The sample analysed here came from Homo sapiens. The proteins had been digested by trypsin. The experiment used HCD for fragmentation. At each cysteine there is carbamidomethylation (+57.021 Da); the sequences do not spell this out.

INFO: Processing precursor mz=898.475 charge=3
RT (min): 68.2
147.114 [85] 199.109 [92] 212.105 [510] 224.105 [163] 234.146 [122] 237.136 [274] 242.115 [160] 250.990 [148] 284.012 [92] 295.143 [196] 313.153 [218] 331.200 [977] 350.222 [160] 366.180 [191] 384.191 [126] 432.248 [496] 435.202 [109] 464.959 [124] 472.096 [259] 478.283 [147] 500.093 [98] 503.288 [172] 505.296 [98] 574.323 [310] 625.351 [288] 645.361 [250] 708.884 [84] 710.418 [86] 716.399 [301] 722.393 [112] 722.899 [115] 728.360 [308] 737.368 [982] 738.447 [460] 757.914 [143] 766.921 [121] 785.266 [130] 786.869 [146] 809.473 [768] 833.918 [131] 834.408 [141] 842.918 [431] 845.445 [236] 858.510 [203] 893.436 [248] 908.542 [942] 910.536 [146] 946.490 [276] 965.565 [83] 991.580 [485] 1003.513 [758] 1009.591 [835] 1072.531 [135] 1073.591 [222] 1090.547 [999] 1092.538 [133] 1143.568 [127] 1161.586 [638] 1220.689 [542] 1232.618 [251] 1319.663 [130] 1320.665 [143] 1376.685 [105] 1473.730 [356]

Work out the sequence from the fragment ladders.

The neutral mass of the precursor (m/z 898.475, 3+) is 2692.403 Da.

Take water plus a proton (19.018) as the start and read the y series from the C-terminus:
y1 147.114: +128.096 = K
y2 234.146: +87.032 = S
y3 331.200: +97.054 = P
y4 432.248: +101.048 = T
y5 503.288: +71.040 = A
y6 574.323: +71.035 = A
y7 645.361: +71.038 = A
y8 716.399: +71.038 = A
y9 845.445: +129.046 = E
y10 946.490: +101.045 = T
y11 1003.513: +57.023 = G
y12 1090.547: +87.034 = S
y13 1161.586: +71.039 = A
y14 1232.618: +71.032 = A
y15 1319.663: +87.045 = S
y16 1376.685: +57.022 = G
y17 1473.730: +97.045 = P
What remains between the final y ion and the whole peptide (MH+)? 1219.68 = an open gap

Take a proton (1.007) as the start and read the b series from the N-terminus:
b2 237.136: +236.129 = a gap (could be H + V, in either order)
b3 350.222: +113.086 = L/I
b ion 478.283: +128.061 = a gap (could be Q, or A + G, in either order)
b ion 625.351: +147.068 = F
b ion 809.473: +184.122 = a gap (could be A + L/I, in either order)
b ion 908.542: +99.069 = V
b ion 1009.591: +101.049 = T
b ion 1220.689: +211.098 = a gap (could be N + P, in either order)

The steps fix [gap 236.129]L[gap 128.061]F[gap 184.122]VT[gap 211.098]PGSAASGTEAAAATPSK, where a mass stands for residues that they leave open. Any L could be I.

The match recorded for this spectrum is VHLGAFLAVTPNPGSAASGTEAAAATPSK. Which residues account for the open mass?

VH accounts for the 236.129 gap (calc. 236.127).
GA accounts for the 128.061 gap (calc. 128.059).
LA accounts for the 184.122 gap (calc. 184.121).
PN accounts for the 211.098 gap (calc. 211.096).
Its calculated mass is 2692.382 Da, and the precursor gives 2692.403.

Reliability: almost certain
Peak labels: 147.11 is y1, 199.11 is int. TP, 212.11 is int. PN, 224.11 is int. PGS-H2O, 234.15 is y2, 237.14 is b2, 242.12 is int. PGS, 295.14 is int. TPN-H2O, 313.15 is int. TPN, 331.20 is y3, 350.22 is b3, 366.18 is int. PNPG, 384.19 is int. PGSAA, 432.25 is y4, 478.28 is b5, 503.29 is y5, 505.30 is b10 2+, 574.32 is y6, 625.35 is b6, 645.36 is y7, 716.40 is y8, 722.39 is b15-H2O 2+, 722.90 is b15-H2O 2+ isotope, 728.36 is y17-H2O 2+, 737.37 is y17 2+, 757.91 is b16-H2O 2+, 766.92 is b16 2+, 809.47 is b8, 833.92 is y19-H2O 2+, 834.41 is y19-NH3 2+, 842.92 is y19 2+, 845.45 is y9, 893.44 is y20 2+, 908.54 is b9, 946.49 is y10, 991.58 is b10-H2O, 1003.51 is y11, 1009.59 is b10, 1072.53 is y12-H2O, 1090.55 is y12, 1143.57 is y13-H2O, 1161.59 is y13, 1220.69 is b12, 1232.62 is y14, 1319.66 is y15, 1320.67 is y15 isotope, 1376.69 is y16, 1473.73 is y17